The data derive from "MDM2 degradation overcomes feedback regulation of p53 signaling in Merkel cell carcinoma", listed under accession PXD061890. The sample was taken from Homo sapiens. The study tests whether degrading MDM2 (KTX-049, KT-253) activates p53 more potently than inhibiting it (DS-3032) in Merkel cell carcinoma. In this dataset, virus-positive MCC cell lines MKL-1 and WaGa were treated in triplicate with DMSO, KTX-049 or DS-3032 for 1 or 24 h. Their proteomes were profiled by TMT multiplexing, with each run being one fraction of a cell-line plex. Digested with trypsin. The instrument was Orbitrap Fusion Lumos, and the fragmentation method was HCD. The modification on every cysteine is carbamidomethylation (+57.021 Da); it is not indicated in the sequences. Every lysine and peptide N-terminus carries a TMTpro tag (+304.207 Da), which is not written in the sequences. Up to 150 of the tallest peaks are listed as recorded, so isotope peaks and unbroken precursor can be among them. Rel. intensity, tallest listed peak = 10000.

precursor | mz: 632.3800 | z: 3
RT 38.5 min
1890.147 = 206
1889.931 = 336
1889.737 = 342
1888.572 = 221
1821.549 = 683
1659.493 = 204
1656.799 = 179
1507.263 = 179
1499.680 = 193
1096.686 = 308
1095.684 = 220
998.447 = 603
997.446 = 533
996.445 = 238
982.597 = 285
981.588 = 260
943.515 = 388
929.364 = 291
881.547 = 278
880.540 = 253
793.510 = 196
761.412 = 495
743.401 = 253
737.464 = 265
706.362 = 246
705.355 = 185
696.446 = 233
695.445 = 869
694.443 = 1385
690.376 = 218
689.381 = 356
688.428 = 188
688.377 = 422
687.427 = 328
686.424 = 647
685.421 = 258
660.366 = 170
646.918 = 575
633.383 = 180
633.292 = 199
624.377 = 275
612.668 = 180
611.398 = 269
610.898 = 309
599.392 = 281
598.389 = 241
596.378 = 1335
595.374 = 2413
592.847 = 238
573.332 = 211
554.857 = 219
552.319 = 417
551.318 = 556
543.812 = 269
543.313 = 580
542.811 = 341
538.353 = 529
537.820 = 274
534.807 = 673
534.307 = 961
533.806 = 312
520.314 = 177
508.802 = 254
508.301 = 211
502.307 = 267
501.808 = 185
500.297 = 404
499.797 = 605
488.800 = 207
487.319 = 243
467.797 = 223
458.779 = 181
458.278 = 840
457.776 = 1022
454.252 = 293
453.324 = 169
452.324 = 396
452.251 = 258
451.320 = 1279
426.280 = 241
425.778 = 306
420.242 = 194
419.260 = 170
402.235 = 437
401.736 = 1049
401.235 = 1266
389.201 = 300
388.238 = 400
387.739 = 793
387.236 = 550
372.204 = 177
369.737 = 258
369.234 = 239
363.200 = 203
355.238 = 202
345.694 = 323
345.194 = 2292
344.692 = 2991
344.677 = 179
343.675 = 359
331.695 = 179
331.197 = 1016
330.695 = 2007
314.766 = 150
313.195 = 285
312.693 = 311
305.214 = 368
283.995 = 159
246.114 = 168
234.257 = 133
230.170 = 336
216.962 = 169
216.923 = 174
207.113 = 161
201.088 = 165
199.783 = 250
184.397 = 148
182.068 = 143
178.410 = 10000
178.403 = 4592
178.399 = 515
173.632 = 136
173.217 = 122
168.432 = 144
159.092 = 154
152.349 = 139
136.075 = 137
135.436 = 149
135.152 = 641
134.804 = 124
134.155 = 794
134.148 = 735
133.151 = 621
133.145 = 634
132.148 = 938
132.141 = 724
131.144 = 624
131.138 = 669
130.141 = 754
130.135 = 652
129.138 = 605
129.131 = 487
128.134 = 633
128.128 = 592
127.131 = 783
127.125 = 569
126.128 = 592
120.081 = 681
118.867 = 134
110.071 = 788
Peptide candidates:
1) M[Oxidation]VHILTSVVGSK [confident, 99%]
Modifications: oxidation on M1
Precursor mass error: -1.3 ppm
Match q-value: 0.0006
From protein: Ataxin-2 (ATXN2, Q99700)
Position in protein: 268-279
Species: Homo sapiens
Precursor neutral mass: 1894.118 Da
Residues whose order the peaks leave open: none
Labelled peaks: 110.071 immonium H, 126.128 tag reporter, 127.125 tag reporter, 127.131 tag reporter, 128.128 tag reporter, 128.134 tag reporter, 129.131 tag reporter, 129.138 tag reporter, 130.135 tag reporter, 130.141 tag reporter, 131.138 tag reporter, 131.144 tag reporter, 132.141 tag reporter, 132.148 tag reporter, 133.145 tag reporter, 133.151 tag reporter, 134.148 tag reporter, 134.155 tag reporter, 135.152 tag reporter, 305.214 whole tag, 344.692 b3++, 345.194 b3++ M+1, 345.694 b3++ M+2, 401.235 b4++, 401.736 b4++ M+1, 402.235 b4++ M+2, 451.320 y1, 452.251 b1, 452.324 y1 M+1, 453.324 y1 M+2, 457.776 b5++, 458.278 b5++ M+1, 458.779 b5++ M+2, 487.319 b2-CH4SO, 508.301 b6++, 508.802 b6++ M+1, 538.353 y2, 542.811 b7-H2O++, 551.318 b2, 552.319 b2 M+1, 595.374 y3, 596.378 y3 M+1, 624.377 b3-CH4SO, 688.377 b3, 689.381 b3 M+1, 694.443 y4, 695.445 y4 M+1, 696.446 y4 M+2, 737.464 b4-CH4SO, 793.510 y5, 880.540 y6, 881.547 y6 M+1, 981.588 y7, 982.597 y7 M+1